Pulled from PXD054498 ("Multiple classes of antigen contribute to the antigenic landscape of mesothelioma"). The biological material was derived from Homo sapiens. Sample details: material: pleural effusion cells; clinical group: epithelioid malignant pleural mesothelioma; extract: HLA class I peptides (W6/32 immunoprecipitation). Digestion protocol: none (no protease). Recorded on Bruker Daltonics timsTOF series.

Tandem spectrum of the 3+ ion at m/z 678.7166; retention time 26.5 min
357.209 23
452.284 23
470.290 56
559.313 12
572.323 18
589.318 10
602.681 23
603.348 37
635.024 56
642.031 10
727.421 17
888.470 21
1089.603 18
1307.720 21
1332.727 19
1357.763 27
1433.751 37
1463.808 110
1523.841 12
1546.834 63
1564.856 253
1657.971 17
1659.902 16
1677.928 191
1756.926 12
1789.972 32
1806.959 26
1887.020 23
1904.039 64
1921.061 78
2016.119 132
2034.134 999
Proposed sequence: LDKLTGVFAPRPSTGPHKL, 90%
Formula: C93H152N26O25 | Mass error: -7.0 ppm | Share of listed intensity explained: 81% | Backbone bonds with an ion: 7 of 18 | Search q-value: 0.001 | Measured neutral mass: 2033.128 Da | Residues whose order the peaks leave open: G6-V7, F8-A9, P10-L19
Identified fragments: 2034.134 [prec], 1564.856 [y15], 1677.928 [y16], 1463.808 [y14], 1921.061 [y18], 1904.039 [y18-NH3], 1546.834 [y15-H2O], 470.290 [b4], 452.284 [b4-H2O], 602.681 [y17³⁺], 357.209 [b3], 1307.720 [y12], 572.323 [y11-NH3²⁺], 1089.603 [y10], 727.421 [b7], 1659.902 [y16-H2O], 1756.926 [b17-H2O], 1523.841 [b15-NH3]